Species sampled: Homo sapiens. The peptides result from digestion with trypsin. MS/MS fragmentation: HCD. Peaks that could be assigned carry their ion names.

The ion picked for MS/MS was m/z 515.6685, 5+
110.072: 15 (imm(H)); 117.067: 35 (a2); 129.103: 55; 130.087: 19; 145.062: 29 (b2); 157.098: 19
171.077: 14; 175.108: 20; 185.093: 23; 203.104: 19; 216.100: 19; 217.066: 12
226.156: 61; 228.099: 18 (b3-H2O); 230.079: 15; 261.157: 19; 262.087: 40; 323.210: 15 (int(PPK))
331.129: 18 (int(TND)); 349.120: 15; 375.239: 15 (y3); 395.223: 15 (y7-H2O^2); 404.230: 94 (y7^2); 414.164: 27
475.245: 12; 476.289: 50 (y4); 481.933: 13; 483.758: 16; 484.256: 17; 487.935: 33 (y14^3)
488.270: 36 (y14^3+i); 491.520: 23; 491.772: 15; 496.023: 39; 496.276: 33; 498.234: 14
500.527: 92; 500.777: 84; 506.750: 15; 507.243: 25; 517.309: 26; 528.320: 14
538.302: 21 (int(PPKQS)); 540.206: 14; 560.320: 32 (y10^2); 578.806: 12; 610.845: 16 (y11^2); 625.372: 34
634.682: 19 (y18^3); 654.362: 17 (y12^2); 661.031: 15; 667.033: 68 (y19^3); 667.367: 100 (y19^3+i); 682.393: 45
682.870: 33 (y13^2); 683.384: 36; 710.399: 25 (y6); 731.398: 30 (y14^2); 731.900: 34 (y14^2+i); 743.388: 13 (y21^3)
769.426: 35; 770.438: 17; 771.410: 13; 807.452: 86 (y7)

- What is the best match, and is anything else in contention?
  GSTTNDPPKQSPGSTSPKPPHTLSR (confidence 99%)

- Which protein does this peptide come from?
  Ribosomal RNA-processing protein 8 (RRP8, O43159), residues 161 to 185.

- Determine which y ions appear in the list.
  y3, y4, y6, y7, y10, y11, y12, y13, y14, y18, y19 and y21.

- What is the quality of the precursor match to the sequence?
  The computed m/z is 515.6640; the error is therefore +8.8 ppm.